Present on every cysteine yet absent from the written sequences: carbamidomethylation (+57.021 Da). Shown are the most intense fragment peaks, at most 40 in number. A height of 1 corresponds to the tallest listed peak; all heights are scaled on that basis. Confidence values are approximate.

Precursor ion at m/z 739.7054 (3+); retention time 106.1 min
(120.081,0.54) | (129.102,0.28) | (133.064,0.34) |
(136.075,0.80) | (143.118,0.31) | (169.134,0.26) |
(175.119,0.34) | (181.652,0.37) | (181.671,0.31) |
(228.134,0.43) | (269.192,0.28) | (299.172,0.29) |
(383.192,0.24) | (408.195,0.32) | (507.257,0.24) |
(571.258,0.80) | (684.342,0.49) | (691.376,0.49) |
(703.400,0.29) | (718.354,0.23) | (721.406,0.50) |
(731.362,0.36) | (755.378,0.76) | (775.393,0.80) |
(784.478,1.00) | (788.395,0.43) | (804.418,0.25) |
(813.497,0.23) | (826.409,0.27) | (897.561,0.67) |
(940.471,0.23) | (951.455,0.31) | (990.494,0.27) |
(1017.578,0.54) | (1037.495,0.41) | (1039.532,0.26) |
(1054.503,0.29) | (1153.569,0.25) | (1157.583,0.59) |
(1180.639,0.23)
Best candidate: AVGAFGGIDYLVNNAAIYGGM[Oxidation]K, probability 99%
Formula: C100H153N25O30S
Mass error: +0.4 ppm
Matched intensity: 46%
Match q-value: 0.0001
From protein: Uncharacterized oxidoreductase Rv0769 (Rv0769, P9WGQ9)
Protein positions: 75-96
Observed mass: 2216.094 Da
Order taken from the database: A1-G3, F5-D9, G19-K22
Fragment ions:
- 136.075: imm(Y)
- 571.258: y5
- 755.378: y7
- 120.081: imm(F)
- 684.342: y6
- 691.376: y7-CH4SO
- 788.395: b9
- 228.134: b3
- 408.195: y4
- 143.118: a2
- 951.455: b10
- 299.172: b4
- 1054.503: y10
- 129.102: y1-H2O
- 826.409: y8
- 1153.569: y11
- 507.257: y5-CH4SO
- 940.471: y9

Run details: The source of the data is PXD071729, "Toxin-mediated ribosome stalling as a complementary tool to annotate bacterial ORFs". Sample organism: Mycobacterium tuberculosis H37Rv. Digestion enzyme: trypsin. Run on Orbitrap Eclipse.